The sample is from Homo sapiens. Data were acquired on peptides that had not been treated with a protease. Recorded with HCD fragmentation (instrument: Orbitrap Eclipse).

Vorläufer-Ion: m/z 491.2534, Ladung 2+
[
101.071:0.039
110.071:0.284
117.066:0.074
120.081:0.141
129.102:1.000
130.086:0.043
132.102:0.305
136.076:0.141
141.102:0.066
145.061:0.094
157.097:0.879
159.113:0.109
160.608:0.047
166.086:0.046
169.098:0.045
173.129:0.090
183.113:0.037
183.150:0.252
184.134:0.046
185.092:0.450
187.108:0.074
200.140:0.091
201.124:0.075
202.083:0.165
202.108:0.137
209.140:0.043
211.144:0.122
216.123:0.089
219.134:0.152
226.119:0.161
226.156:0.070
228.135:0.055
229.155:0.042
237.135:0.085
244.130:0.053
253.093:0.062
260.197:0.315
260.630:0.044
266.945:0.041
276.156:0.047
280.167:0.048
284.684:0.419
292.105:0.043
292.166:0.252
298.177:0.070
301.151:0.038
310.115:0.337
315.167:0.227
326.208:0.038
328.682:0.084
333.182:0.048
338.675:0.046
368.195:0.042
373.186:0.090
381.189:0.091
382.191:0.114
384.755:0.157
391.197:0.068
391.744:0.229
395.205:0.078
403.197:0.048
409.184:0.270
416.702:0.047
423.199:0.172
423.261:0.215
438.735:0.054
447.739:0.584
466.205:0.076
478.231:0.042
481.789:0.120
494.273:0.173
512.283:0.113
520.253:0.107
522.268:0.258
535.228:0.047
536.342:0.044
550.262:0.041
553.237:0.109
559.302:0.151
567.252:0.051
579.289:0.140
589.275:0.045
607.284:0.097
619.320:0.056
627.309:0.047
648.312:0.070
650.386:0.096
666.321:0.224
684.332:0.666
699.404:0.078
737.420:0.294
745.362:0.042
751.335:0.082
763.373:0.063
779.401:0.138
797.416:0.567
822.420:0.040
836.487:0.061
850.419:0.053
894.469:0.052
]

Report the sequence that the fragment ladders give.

The precursor ion at m/z 491.2534 carries charge 2+, so its neutral mass is 980.492 Da.

y ions in order from the C-terminus, measured from water plus a proton (19.018):
y1 132.102: +113.084 = L/I
y2 219.134: +87.032 = S
y3 276.156: +57.022 = G
y5 512.283: +236.127 = possibly H + V (order not shown)
y6 627.309: +115.026 = D
y7 684.332: +57.023 = G
y8 797.416: +113.084 = L/I
y9 894.469: +97.053 = P
Last y ion to MH+: 87.03 = S

b ions in order from the N-terminus, measured from a proton (1.007):
b2 185.092: +184.085 = possibly P + S (order not shown)
b3 298.177: +113.085 = L/I
b 607.284: +309.107 = a stretch that the mass alone does not identify
b 763.373: +156.089 = possibly R, or G + V (order not shown)
Final b -> MH+ less water: 200.12 = possibly L/I + S, or T + V (order not shown)

b 607.284 plus y 512.283 differs from the neutral mass plus two protons by 137.06 = H
b 607.284 plus y 276.156 differs from the neutral mass plus two protons by 99.07 = V

This spectrum was matched to SPLGDHVGSL, which has a computed mass of 980.493 Da. These steps cannot tell L from I.

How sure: high
Matched peaks:
110.071,Imm-H
132.102,y1
157.097,a2
185.092,b2
201.124,y2-H2O
219.134,y2
226.119,internal VGS-H2O
244.130,internal VGS
276.156,y3
280.167,b3-H2O
298.177,b3
310.115,internal GDH
373.186,b8-H2O++
381.189,internal HVGS
382.191,b8++
409.184,internal GDHV
416.702,b9-H2O++
423.199,internal LGDH
438.735,y9-H2O++
447.739,y9++
494.273,y5-H2O
512.283,y5
520.253,internal PLGDH
579.289,a6
589.275,b6-H2O
607.284,b6
619.320,internal PLGDHV
627.309,y6
666.321,y7-H2O
684.332,y7
745.362,b8-H2O
763.373,b8
779.401,y8-H2O
797.416,y8
894.469,y9